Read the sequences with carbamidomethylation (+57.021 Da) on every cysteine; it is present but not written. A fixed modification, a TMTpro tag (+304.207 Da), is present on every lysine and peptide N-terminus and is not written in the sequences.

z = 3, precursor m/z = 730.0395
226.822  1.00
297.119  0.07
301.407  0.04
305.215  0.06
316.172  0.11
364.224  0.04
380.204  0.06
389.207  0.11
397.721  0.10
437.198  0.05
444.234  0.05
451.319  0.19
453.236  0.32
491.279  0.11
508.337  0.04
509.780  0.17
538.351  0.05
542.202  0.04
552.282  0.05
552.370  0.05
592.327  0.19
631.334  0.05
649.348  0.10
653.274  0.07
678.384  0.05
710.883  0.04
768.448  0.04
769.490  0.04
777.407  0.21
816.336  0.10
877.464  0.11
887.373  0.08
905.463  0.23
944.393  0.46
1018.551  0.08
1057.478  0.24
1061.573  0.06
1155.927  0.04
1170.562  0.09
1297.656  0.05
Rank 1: GQ[+0.9840]TGQQLLLGAYSEMMR
Reliability: almost certain
Elemental formula: C87[13C]7H155N23[15N]2O30S2; Calculated mass: 2187.0989 Da; Precursor mass error: -1.0 ppm; Backbone bonds with an ion: 12 of 16; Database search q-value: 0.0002; Source protein: succinate dehydrogenase (sdhA, Q6MRQ0); Species: Bdellovibrio bacteriovorus
Ion assignments:
944.393 y8
1057.478 y9
905.463 b6
777.407 b5
592.327 b3
877.464 a6
491.279 b2
649.348 b4
816.336 y6
1170.562 y10
1018.551 b7
887.373 y7
653.274 y5
305.215 intact tag
437.198 y3
631.334 b4-H2O

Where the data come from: Digestion was done with trypsin. Instrument = Orbitrap Fusion Lumos.